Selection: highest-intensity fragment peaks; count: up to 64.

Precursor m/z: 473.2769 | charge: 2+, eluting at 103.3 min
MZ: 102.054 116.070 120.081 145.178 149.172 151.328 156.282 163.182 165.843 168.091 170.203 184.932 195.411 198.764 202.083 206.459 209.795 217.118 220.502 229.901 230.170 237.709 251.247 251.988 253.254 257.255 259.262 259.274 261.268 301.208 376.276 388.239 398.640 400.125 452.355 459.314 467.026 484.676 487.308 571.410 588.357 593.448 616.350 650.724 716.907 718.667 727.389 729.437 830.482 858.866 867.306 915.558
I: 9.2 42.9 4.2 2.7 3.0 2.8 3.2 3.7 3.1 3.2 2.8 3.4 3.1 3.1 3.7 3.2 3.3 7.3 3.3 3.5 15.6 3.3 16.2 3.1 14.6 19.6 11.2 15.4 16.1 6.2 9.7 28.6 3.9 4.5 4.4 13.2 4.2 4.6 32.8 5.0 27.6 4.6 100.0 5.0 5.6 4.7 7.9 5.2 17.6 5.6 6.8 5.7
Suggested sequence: [+229.1629]-ASVELTP (prob. 98%)
Mods: a TMT 6/10/11-plex tag on the N-terminus
Elemental formula: C39[13C]4H73N8[15N]O14
Mass error: +1.2 ppm
Intensity explained: 56%
Bonds covered: 6 of 6
Neutral mass: 944.539 Da
Stretches of unproven order: none
Labelled peaks:
- b4, 616.35
- y1, 116.07
- b3, 487.31
- b2, 388.24
- a4, 588.36
- b6, 830.48
- intact tag, 230.17
- a3, 459.31
- immonium E, 102.05
- y2, 217.12
- b1, 301.21
- b5, 729.44

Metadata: The sample analysed here came from Mytilus galloprovincialis. Enzymatic digestion was performed using trypsin. Instrument = LTQ Orbitrap Elite.